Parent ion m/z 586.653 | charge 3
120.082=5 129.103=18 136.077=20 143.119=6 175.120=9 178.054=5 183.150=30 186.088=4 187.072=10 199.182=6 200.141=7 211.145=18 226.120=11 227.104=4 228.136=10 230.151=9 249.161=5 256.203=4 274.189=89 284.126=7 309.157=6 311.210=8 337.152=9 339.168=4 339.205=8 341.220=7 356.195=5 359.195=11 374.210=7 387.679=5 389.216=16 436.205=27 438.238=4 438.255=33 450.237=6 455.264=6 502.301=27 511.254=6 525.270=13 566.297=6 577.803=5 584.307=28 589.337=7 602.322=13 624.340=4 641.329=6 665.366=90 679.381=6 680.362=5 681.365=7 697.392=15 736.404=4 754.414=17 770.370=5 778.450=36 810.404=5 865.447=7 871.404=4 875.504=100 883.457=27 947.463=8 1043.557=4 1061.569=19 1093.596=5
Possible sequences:
1) TKEPGAIGEPLYLDVR (almost certain, 99%)
Modifications: none
Molecular formula: C79H128N20O25
Calculated mass: 1756.9359 Da
Share of listed intensity explained: 77%
Backbone bonds with an ion: 12 of 15
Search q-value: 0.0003
Protein: Pyruvate:ferredoxin (Flavodoxin) oxidoreductase (nifJ, Q1Q552)
Residues: 330-345
Stretches of unproven order: T1-K2, P4-A6
Fragment ions: imm Y (136.077), y1 (175.120), int. PL-CO (183.150), int. GE (187.072), int. PL (211.145), int. PGA (226.120), int. EP (227.104), b2 (230.151), y2 (274.189), int. EPG (284.126), int. PGAI (339.205), b3 (359.195), int. PLY (374.210), y3 (389.216), b4-H2O (438.238), y7++ (438.255), y4 (502.301), int. PGAIGE (525.270), b6-H2O (566.297), b6 (584.307), int. PLYLD (602.322), y5 (665.366), b7-H2O (679.381), b7-NH3 (680.362), b7 (697.392), b8-H2O (736.404), b8 (754.414), y6 (778.450), b9-H2O (865.447), y7 (875.504), b9 (883.457), y9-H2O (1043.557), y9 (1061.569), b11 (1093.596)

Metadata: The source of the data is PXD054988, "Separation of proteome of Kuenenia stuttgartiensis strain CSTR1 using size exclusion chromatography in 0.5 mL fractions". Sample species: Candidatus Kuenenia stuttgartensis. Conditions of this sample: run type: fraction series; strain: CSTR1; material: cell extract; extract: size exclusion fraction F3 (0.5 mL); fraction: F3. Proteolytic enzyme: trypsin. Which instrument and fragmentation? Orbitrap Fusion and HCD.